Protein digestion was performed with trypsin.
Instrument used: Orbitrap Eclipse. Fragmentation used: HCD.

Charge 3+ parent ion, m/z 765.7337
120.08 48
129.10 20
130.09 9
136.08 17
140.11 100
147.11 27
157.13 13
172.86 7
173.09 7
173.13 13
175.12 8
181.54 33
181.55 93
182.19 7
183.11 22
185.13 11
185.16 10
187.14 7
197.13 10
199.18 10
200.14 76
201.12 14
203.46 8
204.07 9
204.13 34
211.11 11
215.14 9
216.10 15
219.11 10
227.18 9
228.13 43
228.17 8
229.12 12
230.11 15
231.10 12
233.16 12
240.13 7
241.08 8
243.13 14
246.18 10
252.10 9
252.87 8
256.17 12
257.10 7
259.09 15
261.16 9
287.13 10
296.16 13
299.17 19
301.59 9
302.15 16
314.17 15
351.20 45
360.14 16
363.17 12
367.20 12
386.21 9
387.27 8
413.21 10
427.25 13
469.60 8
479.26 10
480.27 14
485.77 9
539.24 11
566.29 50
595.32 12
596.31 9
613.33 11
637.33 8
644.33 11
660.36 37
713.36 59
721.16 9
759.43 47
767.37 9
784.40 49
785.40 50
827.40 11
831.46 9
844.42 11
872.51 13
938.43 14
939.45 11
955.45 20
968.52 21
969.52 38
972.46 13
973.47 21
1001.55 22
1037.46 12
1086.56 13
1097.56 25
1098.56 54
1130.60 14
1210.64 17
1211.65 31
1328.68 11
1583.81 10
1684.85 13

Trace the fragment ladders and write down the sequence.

Precursor neutral mass is 2294.179 Da (m/z 765.7337, charge state 3+).

y series, reading in from the C-terminus, initial value water plus a proton (19.018):
y1 147.11: +128.09 = K
y2 204.13: +57.02 = G
y3 351.20: +147.07 = F
y4 479.26: +128.06 = Q
y5 566.29: +87.03 = S
y6 713.36: +147.07 = F
y7 784.40: +71.04 = A
y ion 968.52: +184.12 = a gap that may be A + L/I (this step gives no order)
y ion 1097.56: +129.04 = E
y ion 1210.64: +113.08 = L/I
Subtract the last y ion from the whole peptide (MH+): 1084.55 = a gap, not read here

b series, N-terminal end first, starting from the mass of a proton (1.007):
b2 228.13: +227.12 = a gap that may be A + R, or L/I + N, or Q + V (this step gives no order)
b3 299.17: +71.04 = A
b4 413.21: +114.04 = N
b6 613.33: +200.12 = a gap that may be L/I + S, or T + V (this step gives no order)
b ion 972.46: +359.13 = a gap, not read here

Given the precursor mass, the b ion at 972.46 and the y ion at 1210.64 break bonds that are 113.09 apart: L/I

What the steps support is [gap 227.12]AN[gap 200.12][gap 359.13]LLE[gap 184.12]AFSQFGK; they leave the rest open. Leu and Ile weigh the same, so both are written L.

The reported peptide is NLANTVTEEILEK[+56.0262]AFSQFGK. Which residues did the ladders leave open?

NL accounts for the 227.12 gap (calc. 227.127).
TV accounts for the 200.12 gap (calc. 200.116).
TEE accounts for the 359.13 gap (calc. 359.133).
K[+56.0262] accounts for the 184.12 gap (calc. 184.121).
Its calculated mass is 2294.179 Da, and the precursor gives 2294.179.

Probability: 90%
Explained peaks: [(120.08, "imm. F"), (129.10, "y1-H2O"), (130.09, "y1-NH3"), (147.11, "y1"), (200.14, "a2"), (204.13, "y2"), (211.11, "b2-NH3"), (228.13, "b2"), (240.13, "y4++"), (287.13, "int. ANT"), (299.17, "b3"), (351.20, "y3"), (360.14, "int. TEE"), (363.17, "int. FSQ"), (413.21, "b4"), (427.25, "int. LEK[+56.0262]"), (479.26, "y4"), (566.29, "y5"), (595.32, "b6-H2O"), (613.33, "b6"), (713.36, "y6"), (767.37, "y7-NH3"), (784.40, "y7"), (968.52, "y8"), (972.46, "b9"), (1097.56, "y9"), (1210.64, "y10")]